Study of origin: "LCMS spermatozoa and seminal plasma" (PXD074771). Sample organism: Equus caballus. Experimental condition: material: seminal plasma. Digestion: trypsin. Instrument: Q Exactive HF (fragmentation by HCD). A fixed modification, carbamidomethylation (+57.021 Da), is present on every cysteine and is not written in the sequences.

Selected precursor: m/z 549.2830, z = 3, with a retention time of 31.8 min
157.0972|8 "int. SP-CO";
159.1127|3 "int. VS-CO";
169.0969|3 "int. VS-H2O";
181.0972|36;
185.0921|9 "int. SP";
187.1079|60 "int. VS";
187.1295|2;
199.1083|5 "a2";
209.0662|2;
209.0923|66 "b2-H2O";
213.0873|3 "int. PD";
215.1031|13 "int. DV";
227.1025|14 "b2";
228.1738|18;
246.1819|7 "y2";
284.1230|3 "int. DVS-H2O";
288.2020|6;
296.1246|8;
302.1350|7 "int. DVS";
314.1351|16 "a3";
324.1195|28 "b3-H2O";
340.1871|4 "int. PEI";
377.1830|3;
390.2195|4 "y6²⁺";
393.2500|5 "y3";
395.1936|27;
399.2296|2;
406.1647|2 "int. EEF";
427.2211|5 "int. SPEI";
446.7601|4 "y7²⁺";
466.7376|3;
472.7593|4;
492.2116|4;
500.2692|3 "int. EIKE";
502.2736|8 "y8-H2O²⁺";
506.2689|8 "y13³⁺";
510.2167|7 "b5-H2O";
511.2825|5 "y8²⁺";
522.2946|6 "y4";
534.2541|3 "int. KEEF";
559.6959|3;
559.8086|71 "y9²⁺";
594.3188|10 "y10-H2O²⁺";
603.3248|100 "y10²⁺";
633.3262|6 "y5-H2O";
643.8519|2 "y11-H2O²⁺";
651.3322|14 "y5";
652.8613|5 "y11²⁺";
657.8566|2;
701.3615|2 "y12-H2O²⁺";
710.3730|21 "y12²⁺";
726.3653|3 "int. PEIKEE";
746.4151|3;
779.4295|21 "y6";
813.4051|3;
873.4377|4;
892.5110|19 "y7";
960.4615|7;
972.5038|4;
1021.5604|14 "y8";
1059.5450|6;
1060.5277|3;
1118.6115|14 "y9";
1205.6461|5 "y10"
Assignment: EPDVSPEIKEEFVK
Probability: 70%
Other contenders: EPDVSPELKEEFVK, probability 30%